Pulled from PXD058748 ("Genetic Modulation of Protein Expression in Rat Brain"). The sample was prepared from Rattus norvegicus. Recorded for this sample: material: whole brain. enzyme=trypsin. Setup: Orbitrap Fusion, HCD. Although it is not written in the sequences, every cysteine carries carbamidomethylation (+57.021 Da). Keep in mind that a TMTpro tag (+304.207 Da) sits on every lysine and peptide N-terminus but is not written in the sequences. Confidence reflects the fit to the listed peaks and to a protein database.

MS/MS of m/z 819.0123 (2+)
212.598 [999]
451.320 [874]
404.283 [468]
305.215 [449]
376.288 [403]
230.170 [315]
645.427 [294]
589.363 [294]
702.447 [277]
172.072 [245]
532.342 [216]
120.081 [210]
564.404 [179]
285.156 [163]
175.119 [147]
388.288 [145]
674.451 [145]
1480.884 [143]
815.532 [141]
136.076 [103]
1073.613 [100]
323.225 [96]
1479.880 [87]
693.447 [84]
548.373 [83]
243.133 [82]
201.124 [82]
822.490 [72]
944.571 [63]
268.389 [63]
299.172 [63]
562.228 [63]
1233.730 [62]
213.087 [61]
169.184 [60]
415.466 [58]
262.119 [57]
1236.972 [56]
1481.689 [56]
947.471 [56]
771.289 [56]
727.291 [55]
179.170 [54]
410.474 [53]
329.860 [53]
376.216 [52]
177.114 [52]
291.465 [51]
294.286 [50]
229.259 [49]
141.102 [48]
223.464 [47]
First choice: VQGILEELK (0.99)
Modified residues: only the fixed ones
Error: +2.7 ppm
Intensity explained: 47%
Bond coverage: 8 of 8
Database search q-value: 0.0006
Peak annotations: y1 = 451.320, y2 = 564.404, y3 = 693.447, y4 = 822.490, y8 = 1233.730, b1 = 404.283, b2 = 532.342, b3 = 589.363, b4 = 702.447, b5 = 815.532, b6 = 944.571, b7 = 1073.613, a1 = 376.288, a4 = 674.451, internal-QGI = 299.172, tag ion = 305.215